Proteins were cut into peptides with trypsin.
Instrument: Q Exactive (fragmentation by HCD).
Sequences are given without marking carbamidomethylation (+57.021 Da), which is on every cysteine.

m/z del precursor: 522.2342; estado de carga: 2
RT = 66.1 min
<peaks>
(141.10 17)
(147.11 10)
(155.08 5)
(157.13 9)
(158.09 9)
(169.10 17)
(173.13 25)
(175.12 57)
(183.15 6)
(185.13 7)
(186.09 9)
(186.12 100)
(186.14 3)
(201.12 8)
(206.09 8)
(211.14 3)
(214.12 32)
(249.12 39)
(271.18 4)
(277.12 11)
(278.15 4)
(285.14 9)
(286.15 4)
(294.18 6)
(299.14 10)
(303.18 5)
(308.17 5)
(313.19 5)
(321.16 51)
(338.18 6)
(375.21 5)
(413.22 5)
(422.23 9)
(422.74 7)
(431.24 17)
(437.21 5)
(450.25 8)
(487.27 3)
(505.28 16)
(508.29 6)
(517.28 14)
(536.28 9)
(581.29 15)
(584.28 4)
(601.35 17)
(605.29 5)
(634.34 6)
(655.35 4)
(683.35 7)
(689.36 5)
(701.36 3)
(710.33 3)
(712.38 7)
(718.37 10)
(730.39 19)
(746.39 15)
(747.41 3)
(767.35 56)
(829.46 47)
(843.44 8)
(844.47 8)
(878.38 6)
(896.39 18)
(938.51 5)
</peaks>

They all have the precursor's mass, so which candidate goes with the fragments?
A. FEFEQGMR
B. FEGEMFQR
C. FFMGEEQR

Pick B, FEGEMFQR.

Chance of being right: 0.99
Marked peaks: 175.12 [y1+] | 767.35 [y6+] | 249.12 [a2+] | 896.39 [y7+] | 581.29 [y4+] | 277.12 [b2+] | 158.09 [y1-NH3+] | 450.25 [y3+] | 878.38 [y7-H2O+] | 303.18 [y2+] | 286.15 [y2-NH3+] | 710.33 [y5+]
Probable second peptide in the scan: NVVEGIHFK (2+), giving 147.11 [y1+] | 214.12 [b2+] | 294.18 [y2+] | 313.19 [b3+] | 431.24 [y3+] | 601.35 [y5+] | 730.39 [y6+] | 829.46 [y7+]